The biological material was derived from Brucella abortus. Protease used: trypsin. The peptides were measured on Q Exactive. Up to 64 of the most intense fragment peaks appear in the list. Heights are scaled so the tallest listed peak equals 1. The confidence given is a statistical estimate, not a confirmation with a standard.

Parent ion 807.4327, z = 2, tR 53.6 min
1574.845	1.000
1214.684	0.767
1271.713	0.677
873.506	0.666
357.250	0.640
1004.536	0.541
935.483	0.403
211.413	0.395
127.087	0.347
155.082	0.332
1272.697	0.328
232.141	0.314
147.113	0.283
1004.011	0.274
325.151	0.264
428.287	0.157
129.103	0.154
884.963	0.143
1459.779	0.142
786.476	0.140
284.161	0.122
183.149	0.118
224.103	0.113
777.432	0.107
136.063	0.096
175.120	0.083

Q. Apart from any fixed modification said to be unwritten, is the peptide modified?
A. No, nothing to report.

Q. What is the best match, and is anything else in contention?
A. GPSTGPLMSGTSLAPLK - 0.99

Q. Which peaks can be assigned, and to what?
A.
m/z 147.113: y1
m/z 357.250: y3
m/z 428.287: y4
m/z 786.476: y8
m/z 873.506: y9
m/z 1004.536: y10
m/z 1214.684: y12
m/z 1271.713: y13
m/z 1459.779: y15
m/z 155.082: b2
m/z 129.103: y1-H2O
m/z 224.103: b3-H2O
m/z 325.151: b4-H2O
m/z 127.087: a2

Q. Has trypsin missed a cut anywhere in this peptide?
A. Zero missed sites.

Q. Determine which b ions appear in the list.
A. b2.